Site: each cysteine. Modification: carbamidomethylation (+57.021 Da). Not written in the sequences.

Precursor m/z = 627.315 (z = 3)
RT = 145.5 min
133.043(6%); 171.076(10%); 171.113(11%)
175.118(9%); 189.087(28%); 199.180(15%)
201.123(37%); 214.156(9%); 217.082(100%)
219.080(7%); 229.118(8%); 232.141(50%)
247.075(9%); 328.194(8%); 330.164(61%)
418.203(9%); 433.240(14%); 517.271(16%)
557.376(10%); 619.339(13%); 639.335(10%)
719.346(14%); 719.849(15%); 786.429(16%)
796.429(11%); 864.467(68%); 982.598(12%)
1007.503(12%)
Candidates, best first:
#1 SELLCGADGLPHLVADGR (99%)
Elemental formula: C79H130N24O27S
Calculated monoisotopic mass: 1878.9258 Da
Matched intensity: 67%
Bonds covered: 9 of 17
Protein match: Photosystem I reaction center subunit III (psaF, A0T0V0)
Order not fixed by the main ion series: S1-E2, G6-L10, P11-L13, A15-D16
Ion assignments:
mz,ion
217.082,b2+
864.467,y8+
330.164,b3+
232.141,y2+
189.087,a2+
517.271,y5+
719.849,y14++ 13C
719.346,y14++
171.113,int GL
639.335,y13++
418.203,y4+
175.118,y1+
133.043,immonium C(cam)

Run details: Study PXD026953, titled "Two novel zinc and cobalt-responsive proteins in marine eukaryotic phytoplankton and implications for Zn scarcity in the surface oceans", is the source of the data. Recorded for this sample: organism: Thalassiosira pseudonana; strain: CCMP1335; material: whole cells; treatment: zinc added (no cobalt); time: log phase; medium: EDTA-buffered trace metal seawater medium. Digestion: trypsin. The peptides were measured on Q Exactive.